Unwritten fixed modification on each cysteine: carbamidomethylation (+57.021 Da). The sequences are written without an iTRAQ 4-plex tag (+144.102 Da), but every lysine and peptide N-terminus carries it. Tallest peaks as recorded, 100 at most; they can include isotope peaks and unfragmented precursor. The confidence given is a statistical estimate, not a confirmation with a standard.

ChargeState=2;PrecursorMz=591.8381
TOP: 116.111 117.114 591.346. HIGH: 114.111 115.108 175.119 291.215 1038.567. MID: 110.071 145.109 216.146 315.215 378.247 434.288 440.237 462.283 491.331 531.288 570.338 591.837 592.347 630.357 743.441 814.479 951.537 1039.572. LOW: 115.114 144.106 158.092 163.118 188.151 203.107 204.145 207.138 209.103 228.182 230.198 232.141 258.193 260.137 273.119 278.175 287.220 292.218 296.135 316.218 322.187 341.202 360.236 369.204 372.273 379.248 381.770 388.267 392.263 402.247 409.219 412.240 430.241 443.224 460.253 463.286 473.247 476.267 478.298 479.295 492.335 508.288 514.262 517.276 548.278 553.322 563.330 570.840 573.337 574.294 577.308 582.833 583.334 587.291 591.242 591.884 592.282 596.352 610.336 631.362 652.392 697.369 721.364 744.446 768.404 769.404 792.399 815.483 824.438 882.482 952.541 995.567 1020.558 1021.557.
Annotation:
175.12: y1 +R
460.25: y4 +GID
531.29: y5 +A
630.36: y6 +V
743.44: y7 +L
814.48: y8 +A
951.54: y9 +H
476.27: y9^2
232.14: b1 +S
369.20: b2 +H
440.24: b3 +A
553.32: b4 +L
652.39: b5 +V
158.09: y1-17
273.12: y2-17
443.22: y4-17
514.26: y5-17
204.15: a1
341.20: a2
412.24: a3
582.83: p-18^2
591.84: p^2
322.19: int. HAL
110.07: Imm-H
145.11: cleaved tag
114.11: reporter ion
115.11: reporter ion
115.11: reporter ion
116.11: reporter ion
117.11: reporter ion
631.36: y6 iso1
744.45: y7 iso1
815.48: y8 iso1
952.54: y9 iso1
Possible identities:
1) SHALVAGIDR	near certain
PTMs: only the fixed ones
Monoisotopic mass: 1181.6639 Da
Precursor error: -1.9 ppm
Explained intensity: 48%
Backbone bonds with an ion: 7 of 9
Precursor neutral mass: 1181.662 Da
Cleavage: one end was not made by the enzyme

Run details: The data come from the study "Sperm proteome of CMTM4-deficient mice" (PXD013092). The sample comes from Mus musculus. Recorded for this sample: material: sperm; itraq mix: Cmtm4 knockout and wild type. Cleaved with trypsin. The spectra were recorded on Q Exactive.